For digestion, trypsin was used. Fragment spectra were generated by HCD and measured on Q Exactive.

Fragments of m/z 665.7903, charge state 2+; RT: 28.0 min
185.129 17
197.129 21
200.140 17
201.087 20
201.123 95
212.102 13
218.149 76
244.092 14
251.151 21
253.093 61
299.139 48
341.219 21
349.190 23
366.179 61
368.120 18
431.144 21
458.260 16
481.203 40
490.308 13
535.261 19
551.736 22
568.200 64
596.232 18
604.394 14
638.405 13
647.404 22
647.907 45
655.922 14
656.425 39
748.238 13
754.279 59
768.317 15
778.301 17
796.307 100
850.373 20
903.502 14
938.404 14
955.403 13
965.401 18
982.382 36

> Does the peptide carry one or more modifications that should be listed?
None to report.

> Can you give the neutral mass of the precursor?
Taking the proton mass 1.00728 off the m/z and then multiplying by 2 gives 1329.566 Da.

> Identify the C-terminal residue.
K, that is, lysine.

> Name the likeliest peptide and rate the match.
DLHDDAEWMAK
Certainty: 99%

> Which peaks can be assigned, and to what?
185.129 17 unknown
197.129 21 unknown
200.140 17 y_2-H2O
201.087 20 int AE
201.123 95 a_2
212.102 13 unknown
218.149 76 y_2
244.092 14 unknown
251.151 21 int LH
253.093 61 int HD
299.139 48 unknown
341.219 21 unknown
349.190 23 y_3
366.179 61 b_3
368.120 18 int HDD
431.144 21 unknown
458.260 16 unknown
481.203 40 b_4
490.308 13 unknown
535.261 19 y_4
551.736 22 y_9^2
568.200 64 unknown
596.232 18 b_5
604.394 14 unknown
638.405 13 unknown
647.404 22 unknown
647.907 45 unknown
655.922 14 unknown
656.425 39 unknown
748.238 13 unknown
754.279 59 unknown
768.317 15 a_7
778.301 17 b_7-H2O
796.307 100 b_7
850.373 20 y_7
903.502 14 unknown
938.404 14 unknown
955.403 13 unknown
965.401 18 y_8
982.382 36 b_8

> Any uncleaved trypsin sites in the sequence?
No site was missed.

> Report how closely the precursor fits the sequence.
The calculated value is m/z 665.7903, and the resulting error is +0.1 ppm.

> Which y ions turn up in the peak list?
y2, y3, y4, y7, y8 and y9.

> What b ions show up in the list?
b3, b4, b5, b7 and b8.